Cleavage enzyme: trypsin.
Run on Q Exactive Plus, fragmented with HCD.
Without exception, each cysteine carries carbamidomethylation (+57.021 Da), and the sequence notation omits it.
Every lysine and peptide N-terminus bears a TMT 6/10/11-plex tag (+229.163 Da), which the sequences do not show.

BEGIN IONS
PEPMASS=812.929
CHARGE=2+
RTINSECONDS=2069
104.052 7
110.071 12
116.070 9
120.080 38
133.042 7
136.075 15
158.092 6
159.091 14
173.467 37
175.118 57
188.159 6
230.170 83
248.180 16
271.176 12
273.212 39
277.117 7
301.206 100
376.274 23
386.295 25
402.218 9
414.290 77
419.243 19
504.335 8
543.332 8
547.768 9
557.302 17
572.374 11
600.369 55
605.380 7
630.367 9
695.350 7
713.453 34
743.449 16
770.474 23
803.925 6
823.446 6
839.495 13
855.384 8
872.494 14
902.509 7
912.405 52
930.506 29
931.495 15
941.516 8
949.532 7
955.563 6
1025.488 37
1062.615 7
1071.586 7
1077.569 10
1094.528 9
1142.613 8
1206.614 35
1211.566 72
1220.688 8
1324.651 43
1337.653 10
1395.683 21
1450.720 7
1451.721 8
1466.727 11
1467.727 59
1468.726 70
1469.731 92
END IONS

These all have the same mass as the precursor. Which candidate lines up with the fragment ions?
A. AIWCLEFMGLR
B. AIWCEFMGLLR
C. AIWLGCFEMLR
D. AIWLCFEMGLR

C, that is, AIWLGCFEMLR. Looking at matched b and y ions, we get 9 for A, 9 for B, 17 for C and 11 for D.

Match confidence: secure, 99%
Ion assignments: y1 175.12; y3 419.24; y5 695.35; y6 855.38; y7 912.41; y8 1025.49; y9 1211.57; y10 1324.65; b1 301.21; b2 414.29; b3 600.37; b4 713.45; b5 770.47; b6 930.51; b7 1077.57; b8 1206.61; b9 1337.65; y1-NH3 158.09; y2-NH3 271.18; y3-NH3 402.22; a1 273.21; a2 386.30; a3 572.37; a6 902.51; precursor-H2O^2+ 803.93; internal FE 277.12; immonium M 104.05; immonium F 120.08; immonium C(cam) 133.04; immonium W 159.09; cleaved tag 230.17